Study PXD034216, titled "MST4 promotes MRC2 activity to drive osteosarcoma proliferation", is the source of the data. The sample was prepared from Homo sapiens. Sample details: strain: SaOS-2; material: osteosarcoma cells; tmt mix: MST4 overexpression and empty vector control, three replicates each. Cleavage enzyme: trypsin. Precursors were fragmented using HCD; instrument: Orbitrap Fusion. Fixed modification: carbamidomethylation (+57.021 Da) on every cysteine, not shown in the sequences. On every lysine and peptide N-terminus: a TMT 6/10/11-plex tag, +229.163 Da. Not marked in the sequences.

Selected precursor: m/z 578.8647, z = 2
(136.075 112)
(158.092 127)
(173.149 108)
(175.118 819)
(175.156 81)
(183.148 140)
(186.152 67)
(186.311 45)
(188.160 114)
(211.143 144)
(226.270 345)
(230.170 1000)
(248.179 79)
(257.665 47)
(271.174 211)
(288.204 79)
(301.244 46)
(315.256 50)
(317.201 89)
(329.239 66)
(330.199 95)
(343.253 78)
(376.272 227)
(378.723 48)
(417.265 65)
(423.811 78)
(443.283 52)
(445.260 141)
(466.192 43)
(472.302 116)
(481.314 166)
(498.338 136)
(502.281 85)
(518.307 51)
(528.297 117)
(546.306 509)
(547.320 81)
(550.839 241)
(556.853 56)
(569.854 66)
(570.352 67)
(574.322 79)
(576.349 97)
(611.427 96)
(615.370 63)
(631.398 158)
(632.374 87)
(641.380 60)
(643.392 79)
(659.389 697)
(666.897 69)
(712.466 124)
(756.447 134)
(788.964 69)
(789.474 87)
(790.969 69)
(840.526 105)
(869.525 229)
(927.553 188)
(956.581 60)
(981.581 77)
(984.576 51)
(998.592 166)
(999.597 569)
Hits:
1. SQTLPIIR (confidence 0.99)
Chemical formula: C49[13C]4H94N13[15N]O14
Calculated monoisotopic mass: 1155.7178 Da
Explained intensity: 57%
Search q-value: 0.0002
Protein match: Dedicator of cytokinesis protein 10 (DOCK10, Q96BY6)
Position in protein: 1438-1445
Observed mass: 1155.715 Da
Order not shown by the fragments: none
Assignments: 158.092: y1-NH3+ | 175.118: y1+ | 183.148: LP-CO internal | 211.143: LP internal | 230.170: cleaved tag | 271.174: y2-NH3+ | 288.204: y2+ | 317.201: b1+ | 417.265: a2+ | 445.260: b2+ | 481.314: y4-NH3+ | 498.338: y4+ | 518.307: a3+ | 528.297: b3-H2O+ | 546.306: b3+ | 569.854: precursor-H2O++ | 570.352: precursor-NH3++ | 611.427: y5+ | 631.398: a4+ | 641.380: b4-H2O+ | 659.389: b4+ | 712.466: y6+ | 756.447: b5+ | 840.526: y7+ | 869.525: b6+